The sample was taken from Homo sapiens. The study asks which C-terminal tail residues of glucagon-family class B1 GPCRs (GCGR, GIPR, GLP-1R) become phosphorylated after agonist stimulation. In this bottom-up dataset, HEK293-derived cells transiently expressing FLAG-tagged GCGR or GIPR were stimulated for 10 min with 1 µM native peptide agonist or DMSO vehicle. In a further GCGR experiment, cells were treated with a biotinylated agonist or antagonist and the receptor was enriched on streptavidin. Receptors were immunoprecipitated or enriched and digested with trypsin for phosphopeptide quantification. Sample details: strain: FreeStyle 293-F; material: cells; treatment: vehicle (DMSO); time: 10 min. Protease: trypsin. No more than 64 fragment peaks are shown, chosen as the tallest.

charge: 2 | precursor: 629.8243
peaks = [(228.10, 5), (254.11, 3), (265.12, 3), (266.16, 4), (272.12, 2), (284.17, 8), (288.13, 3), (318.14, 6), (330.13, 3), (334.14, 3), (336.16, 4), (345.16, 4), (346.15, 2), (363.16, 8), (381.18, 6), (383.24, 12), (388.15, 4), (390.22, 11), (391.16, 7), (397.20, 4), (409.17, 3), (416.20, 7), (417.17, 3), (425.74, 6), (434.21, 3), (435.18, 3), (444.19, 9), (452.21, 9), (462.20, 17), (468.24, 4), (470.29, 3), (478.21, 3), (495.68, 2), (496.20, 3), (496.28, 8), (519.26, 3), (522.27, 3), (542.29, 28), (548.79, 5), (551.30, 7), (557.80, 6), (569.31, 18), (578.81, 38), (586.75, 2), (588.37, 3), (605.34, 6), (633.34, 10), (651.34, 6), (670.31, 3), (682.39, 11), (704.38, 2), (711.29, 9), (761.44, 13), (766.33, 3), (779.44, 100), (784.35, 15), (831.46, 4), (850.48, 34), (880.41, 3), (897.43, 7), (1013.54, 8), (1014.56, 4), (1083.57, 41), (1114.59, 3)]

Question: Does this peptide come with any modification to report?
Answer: None.

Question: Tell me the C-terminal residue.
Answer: Lysine, symbol K.

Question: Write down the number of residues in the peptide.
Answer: Its length is 12 residues.

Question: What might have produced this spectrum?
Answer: GSTYAPIGEVHK (0.99)

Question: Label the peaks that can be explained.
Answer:
284.17: y2
383.24: y3
569.31: y5
682.39: y6
779.44: y7
390.22: y7^2
850.48: y8
425.74: y8^2
1013.54: y9
1114.59: y10
557.80: y10^2
409.17: b4
551.30: y5-18
761.44: y7-18
548.79: y10-18^2
228.10: b3-18
391.16: b4-18
462.20: b5-18
381.18: a4
265.12: internal TY
318.14: internal TYA-18
336.16: internal TYA
496.28: internal PIGEV
633.34: internal PIGEVH

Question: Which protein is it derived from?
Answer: Sarcoplasmic/endoplasmic reticulum calcium ATPase 2 (ATP2A2, P16615), residues 386 to 397.

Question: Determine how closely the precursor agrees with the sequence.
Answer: Computed m/z 629.8250, giving -1.0 ppm error.

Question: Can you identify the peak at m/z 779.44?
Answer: m/z 779.44: y7, the last 7 residues (PIGEVHK), charge 1+.